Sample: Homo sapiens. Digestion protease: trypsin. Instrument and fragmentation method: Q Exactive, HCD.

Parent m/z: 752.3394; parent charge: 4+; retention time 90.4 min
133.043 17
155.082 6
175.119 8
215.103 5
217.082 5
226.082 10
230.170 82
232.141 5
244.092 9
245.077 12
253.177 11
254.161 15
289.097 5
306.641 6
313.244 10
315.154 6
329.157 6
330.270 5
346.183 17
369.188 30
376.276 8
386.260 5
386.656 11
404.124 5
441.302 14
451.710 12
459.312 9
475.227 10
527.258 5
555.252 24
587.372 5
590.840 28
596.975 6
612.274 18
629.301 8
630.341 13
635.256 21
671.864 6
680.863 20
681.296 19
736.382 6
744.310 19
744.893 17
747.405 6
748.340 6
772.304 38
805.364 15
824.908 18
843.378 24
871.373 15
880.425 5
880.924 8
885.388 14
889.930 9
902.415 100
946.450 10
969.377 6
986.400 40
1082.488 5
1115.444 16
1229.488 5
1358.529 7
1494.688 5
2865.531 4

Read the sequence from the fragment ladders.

The precursor m/z of 752.3394 at charge 4+ translates to a neutral mass of 3005.328 Da.

Stepping through the y ions from the C-terminus, beginning from water plus a proton (19.018):
y1 175.119: +156.101 = R
y2 232.141: +57.022 = G
y3 346.183: +114.042 = N
y4 475.227: +129.044 = E
y5 635.256: +160.029 = C(+57.02)
y6 748.340: +113.084 = L/I
y7 805.364: +57.024 = G
y8 902.415: +97.051 = P
MH+ exceeds the last y ion by 2103.92, corresponding to a gap, left open

In the b series, reading runs from the N-terminus and begins at a proton (1.007):
b2 254.161: +253.154 = tentatively P + R, order unknown
b3 369.188: +115.027 = D
b(n) 555.252: +186.064 = tentatively W, or A + D, or E + G, order unknown
b(n) 612.274: +57.022 = G
b(n) 772.304: +160.030 = C(+57.02)
b(n) 871.373: +99.069 = V
b(n) 986.400: +115.027 = D
b(n) 1115.444: +129.044 = E
b(n) 1229.488: +114.044 = N
b(n) 1358.529: +129.041 = E

b 1358.529 plus y 902.415 differs from the neutral mass plus two protons by 746.40 = a gap, left open

These steps get as far as {253.154}D{186.064}GC(cam)VDENE{746.40}PGLC(cam)ENGR, leaving the gaps open. L is written for L/I.

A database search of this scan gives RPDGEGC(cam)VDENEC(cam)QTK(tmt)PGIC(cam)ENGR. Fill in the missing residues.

253.154 = RP (calculated 253.154)
186.064 = GE (calculated 186.064)
746.40 = C(cam)QTK(tmt) (calculated 746.395)
Calculated mass 3005.323 Da; observed 3005.328 Da.

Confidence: confident, 99%
Peak labels:
- 133.043: immonium C(cam)
- 155.082: int PG
- 175.119: y1+
- 215.103: int VD
- 217.082: int DE-CO
- 226.082: int EN-H2O
- 230.170: whole tag
- 232.141: y2+
- 244.092: int EN
- 245.077: int DE
- 254.161: b2+
- 289.097: int C(cam)Q
- 306.641: b6++
- 329.157: y3-NH3+
- 346.183: y3+
- 369.188: b3+
- 386.656: b7++
- 404.124: int NEC(cam)
- 441.302: int TK(tmt)-H2O
- 451.710: y8++
- 459.312: int TK(tmt)
- 475.227: y4+
- 527.258: a5+
- 555.252: b5+
- 587.372: int QTK(tmt)
- 612.274: b6+
- 630.341: y9++
- 635.256: y5+
- 671.864: y10-H2O++
- 680.863: y10++
- 736.382: y11-NH3++
- 744.310: a7+
- 744.893: y11++
- 747.405: int C(cam)QTK(tmt)
- 748.340: y6+
- 772.304: b7+
- 805.364: y7+
- 824.908: y12++
- 843.378: a8+
- 871.373: b8+
- 880.425: y13-H2O++
- 880.924: y13-NH3++
- 885.388: y8-NH3+
- 902.415: y8+
- 946.450: y14++
- 969.377: b9-NH3+
- 986.400: b9+
- 1115.444: b10+
- 1229.488: b11+
- 1358.529: b12+